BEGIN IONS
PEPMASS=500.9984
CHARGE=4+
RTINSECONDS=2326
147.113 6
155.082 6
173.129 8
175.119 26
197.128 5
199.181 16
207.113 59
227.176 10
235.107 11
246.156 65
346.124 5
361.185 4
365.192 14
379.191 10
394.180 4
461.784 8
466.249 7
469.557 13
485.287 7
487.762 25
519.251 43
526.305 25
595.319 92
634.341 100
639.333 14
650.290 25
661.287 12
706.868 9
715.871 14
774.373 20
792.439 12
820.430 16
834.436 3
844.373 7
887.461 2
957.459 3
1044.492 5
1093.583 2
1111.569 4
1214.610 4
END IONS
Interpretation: [Gln->pyro-Glu]-QIVRDPGAHSLGHMGTDAR
Match confidence: confident, 99%
Elemental formula: C83H133N29O27S
Error: -0.1 ppm
Cleavages seen: 11 of 18
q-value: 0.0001
From protein: Transcription factor 20 (Tcf20, Q9EPQ8)
Location: 904-922
Observed mass: 1999.964 Da
Identified fragments: 155.082 [internal-PG] | 175.119 [y1] | 197.128 [a2] | 207.113 [b2-H2O] | 246.156 [y2] | 361.185 [y3] | 394.180 [y7²⁺] | 469.557 [y14³⁺] | 519.251 [y5] | 595.319 [b5] | 650.290 [y6] | 792.439 [a8] | 820.430 [b8] | 844.373 [y8] | 957.459 [y9] | 1044.492 [y10]

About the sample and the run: This one is from Mus musculus. Sample conditions: material: nuclear extract; extract: GFP-trap immunoprecipitate. The proteins were cleaved with trypsin. The mass spectrometer used was Q Exactive HF-X, with HCD as the fragmentation method.